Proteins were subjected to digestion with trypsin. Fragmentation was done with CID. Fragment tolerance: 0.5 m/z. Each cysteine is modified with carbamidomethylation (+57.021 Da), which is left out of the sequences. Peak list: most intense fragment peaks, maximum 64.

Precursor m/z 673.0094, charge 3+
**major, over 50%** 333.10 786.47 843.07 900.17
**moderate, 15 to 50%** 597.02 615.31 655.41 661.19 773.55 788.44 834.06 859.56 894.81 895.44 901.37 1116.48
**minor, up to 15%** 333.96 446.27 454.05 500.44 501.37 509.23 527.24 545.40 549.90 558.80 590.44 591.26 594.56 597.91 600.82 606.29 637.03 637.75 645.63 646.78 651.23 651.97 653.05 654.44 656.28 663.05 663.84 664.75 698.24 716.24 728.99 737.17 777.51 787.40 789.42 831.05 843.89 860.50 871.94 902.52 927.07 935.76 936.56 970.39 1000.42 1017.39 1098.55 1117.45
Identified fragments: y3 +GEK (333.10); y4 +L (446.27); y5 +V (545.40); y7 +DQ (788.44); y9 +VL (1000.42); y11++ +EA (600.82); y12++ +T (651.23); y14++ +MI (773.55); y15++ +D (831.05); y16++ +G (859.56); y17++ +A (895.44); b7 (716.24); b10 +TEA (1017.39); b10++ (509.23); b11 +V (1116.48); b11++ (558.80); b12++ +L (615.31); b15++ +DQV (786.47); b16++ +L (843.07); y6-H2O (655.41); b5-H2O (454.05); b7-H2O (698.24); b11-H2O++ (549.90); b12-H2O++ (606.29); b15-H2O++ (777.51); b16-H2O++ (834.06); b18-H2O++ (927.07); y7 isotope (789.42); b11 isotope (1117.45)
Top candidate: EVAGDMITEAVLDQVLGEK
Est. probability: 0.99
Also possible: none
Modified residues: none; Molecular formula: C86H145N21O32S; Monoisotopic mass: 2016.0085 Da; Explained intensity: 61%; Cleavages seen: 12 of 18; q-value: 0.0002; Precursor neutral mass: 2016.006 Da